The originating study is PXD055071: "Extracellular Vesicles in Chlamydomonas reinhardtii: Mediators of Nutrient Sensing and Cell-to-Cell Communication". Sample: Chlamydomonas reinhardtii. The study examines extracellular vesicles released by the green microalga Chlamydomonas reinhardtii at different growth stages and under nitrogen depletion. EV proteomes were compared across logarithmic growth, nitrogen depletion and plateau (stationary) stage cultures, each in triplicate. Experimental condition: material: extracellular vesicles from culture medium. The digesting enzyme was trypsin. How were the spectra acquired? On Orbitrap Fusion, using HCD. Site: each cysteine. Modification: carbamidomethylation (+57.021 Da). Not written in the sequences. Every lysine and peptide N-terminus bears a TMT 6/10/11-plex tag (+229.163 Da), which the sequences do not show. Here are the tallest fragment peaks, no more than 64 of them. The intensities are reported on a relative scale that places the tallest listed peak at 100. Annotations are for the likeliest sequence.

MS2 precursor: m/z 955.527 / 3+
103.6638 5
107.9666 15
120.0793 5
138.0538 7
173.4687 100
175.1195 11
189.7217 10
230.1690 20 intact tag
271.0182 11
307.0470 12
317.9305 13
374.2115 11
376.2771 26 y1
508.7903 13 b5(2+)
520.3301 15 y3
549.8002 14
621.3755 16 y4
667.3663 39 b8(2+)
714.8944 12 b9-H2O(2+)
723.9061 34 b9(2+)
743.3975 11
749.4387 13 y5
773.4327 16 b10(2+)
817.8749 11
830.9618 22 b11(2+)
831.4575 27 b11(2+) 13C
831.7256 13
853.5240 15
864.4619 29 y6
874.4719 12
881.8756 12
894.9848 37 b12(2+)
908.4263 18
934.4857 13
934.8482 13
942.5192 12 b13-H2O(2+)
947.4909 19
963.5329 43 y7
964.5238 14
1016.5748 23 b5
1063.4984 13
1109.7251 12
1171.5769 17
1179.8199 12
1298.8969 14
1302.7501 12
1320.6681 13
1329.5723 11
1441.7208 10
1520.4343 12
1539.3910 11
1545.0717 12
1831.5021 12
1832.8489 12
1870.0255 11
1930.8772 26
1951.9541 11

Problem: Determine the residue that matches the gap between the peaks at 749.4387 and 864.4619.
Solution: gap=115.0232; residue=aspartate (D); residue mass=115.0269

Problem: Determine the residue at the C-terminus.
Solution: Lysine, written K.

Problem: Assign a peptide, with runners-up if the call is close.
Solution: KDDQAPGYLVDQIVDQTGSK, 0.99

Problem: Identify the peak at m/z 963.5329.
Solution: m/z 963.5329 is identified as y7, representing the last 7 residues (VDQTGSK), charge 1+.

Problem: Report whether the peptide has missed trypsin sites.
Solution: Total missed: 1 (after K1).